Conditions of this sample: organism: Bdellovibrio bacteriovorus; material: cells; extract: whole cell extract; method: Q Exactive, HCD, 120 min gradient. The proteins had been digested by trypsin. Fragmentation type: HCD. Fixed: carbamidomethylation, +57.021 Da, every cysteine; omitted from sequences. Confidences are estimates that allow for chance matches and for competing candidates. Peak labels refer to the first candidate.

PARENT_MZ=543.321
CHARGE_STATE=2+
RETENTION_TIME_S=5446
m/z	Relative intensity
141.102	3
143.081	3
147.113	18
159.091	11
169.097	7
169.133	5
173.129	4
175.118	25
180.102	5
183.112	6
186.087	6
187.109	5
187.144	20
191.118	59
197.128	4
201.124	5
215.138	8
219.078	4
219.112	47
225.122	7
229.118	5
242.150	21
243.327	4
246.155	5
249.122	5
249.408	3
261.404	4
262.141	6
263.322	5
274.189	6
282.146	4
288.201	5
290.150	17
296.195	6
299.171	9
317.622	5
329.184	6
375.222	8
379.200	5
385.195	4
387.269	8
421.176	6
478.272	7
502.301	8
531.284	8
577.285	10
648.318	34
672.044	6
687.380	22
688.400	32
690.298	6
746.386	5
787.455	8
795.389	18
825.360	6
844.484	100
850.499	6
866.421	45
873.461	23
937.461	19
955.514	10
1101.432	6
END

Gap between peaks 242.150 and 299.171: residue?
The observed gap, 57.021, agrees with the residue mass of glycine (G), 57.021.

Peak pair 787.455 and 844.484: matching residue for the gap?
The match is glycine (G): gap 57.029, residue mass 57.021.

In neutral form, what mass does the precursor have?
A neutral mass of 1084.627 Da follows from (m/z − 1.00728) × 2.

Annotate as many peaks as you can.
175.118: y1 +R | 274.189: y2 +V | 387.269: y3 +L | 502.301: y4 +D | 688.400: y6 +SV | 787.455: y7 +V | 844.484: y8 +G | 242.150: b2 +LQ | 299.171: b3 +G | 955.514: y9-NH3 | 478.272: y9-NH3 2+ | 225.122: b2-NH3 | 282.146: b3-NH3

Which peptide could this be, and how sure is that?
LQGVSVDLVR [99%]

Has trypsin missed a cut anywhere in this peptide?
The peptide contains none.

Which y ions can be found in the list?
y1, y2, y3, y4, y6, y7 and y8.

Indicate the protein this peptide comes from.
Putative transporter (Bd0489, Q6MQH8, Bdellovibrio bacteriovorus), residues 41 to 50.